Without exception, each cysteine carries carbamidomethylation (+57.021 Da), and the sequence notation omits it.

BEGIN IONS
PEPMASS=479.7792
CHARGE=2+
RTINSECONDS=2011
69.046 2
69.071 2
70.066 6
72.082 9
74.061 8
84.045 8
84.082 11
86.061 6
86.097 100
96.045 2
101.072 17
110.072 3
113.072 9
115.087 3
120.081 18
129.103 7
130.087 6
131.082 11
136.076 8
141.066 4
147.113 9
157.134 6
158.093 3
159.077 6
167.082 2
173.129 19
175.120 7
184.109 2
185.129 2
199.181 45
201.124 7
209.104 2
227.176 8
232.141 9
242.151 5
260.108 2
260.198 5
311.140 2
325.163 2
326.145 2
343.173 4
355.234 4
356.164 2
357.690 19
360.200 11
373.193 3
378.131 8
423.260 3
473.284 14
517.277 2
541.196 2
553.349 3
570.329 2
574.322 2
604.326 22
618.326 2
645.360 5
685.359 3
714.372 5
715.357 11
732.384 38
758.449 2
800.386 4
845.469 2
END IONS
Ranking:
1. LIQMIQGR (confidence 99%)
Elemental formula: C41H75N13O11S; Theoretical neutral mass: 957.5430 Da; Explained intensity: 56%; Cleavages seen: 7 of 7; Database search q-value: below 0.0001; Source protein: Nucleosome assembly protein (FUG_LOCUS343219, A0A2H3HCM5); Species: Gibberella zeae; Neutral mass: 957.544 Da
What each peak is: immonium Q-17 = 84.045; immonium L/I = 86.097; immonium Q = 101.072; y1-17 = 158.093; y1 = 175.120; a2 = 199.181; b2 = 227.176; y2 = 232.141; internal-IQ = 242.151; internal-QM = 260.108; y3-17 = 343.173; b3 = 355.234; y3 = 360.200; internal-IQM = 373.193; y4 = 473.284; y5 = 604.326; y6-17 = 715.357; y6 = 732.384; y7 = 845.469

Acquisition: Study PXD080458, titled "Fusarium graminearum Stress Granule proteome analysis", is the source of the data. Organism(s): Fusarium graminearum. Stress granule-enriched fraction separated by SDS-PAGE; bands excised and trypsin digested; EASY-nLC-1000 with PepMap C18, 90 min gradient; Q Exactive, positive mode, data-dependent top-10 HCD. Sample details: extract: stress granule-enriched fraction. The sample was digested using trypsin. Recorded on Q Exactive.